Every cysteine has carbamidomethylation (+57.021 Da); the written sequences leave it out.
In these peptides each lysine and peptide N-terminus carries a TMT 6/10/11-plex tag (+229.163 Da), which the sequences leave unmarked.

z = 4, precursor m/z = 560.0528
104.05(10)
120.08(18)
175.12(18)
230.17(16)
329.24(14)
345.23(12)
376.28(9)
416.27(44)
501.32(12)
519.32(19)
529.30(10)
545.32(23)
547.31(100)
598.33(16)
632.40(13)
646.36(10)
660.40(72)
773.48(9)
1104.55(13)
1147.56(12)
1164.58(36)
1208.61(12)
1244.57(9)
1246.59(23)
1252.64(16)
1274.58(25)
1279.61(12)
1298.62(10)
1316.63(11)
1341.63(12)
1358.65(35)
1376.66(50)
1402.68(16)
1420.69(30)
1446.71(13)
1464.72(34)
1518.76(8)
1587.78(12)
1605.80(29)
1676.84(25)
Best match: VSMLLPDLTVGTGANGVIGR + a calcium ion in place of two protons (+37.947 Da) (site open)
ID confidence: 40%
Runners-up: another sequence or form, probability 60%
Measured neutral mass: 2236.182 Da
Annotated peaks: 104.05 [imm(M)], 175.12 [y1], 230.17 [cleaved tag], 329.24 [b1], 345.23 [y3], 416.27 [b2], 501.32 [y5], 519.32 [a3], 529.30 [b3-H2O], 547.31 [b3], 598.33 [y6-NH3], 632.40 [a4], 660.40 [b4], 773.48 [b5], 1446.71 [y15-H2O], 1464.72 [y15]

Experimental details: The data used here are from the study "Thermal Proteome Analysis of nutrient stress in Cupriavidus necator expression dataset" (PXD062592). The specimen is from Cupriavidus necator H16. Sample details: strain: H16; material: cells. Enzyme used for proteolysis: trypsin. Analysis was carried out on Q Exactive. Note that fragments of known charge are reported as if singly charged.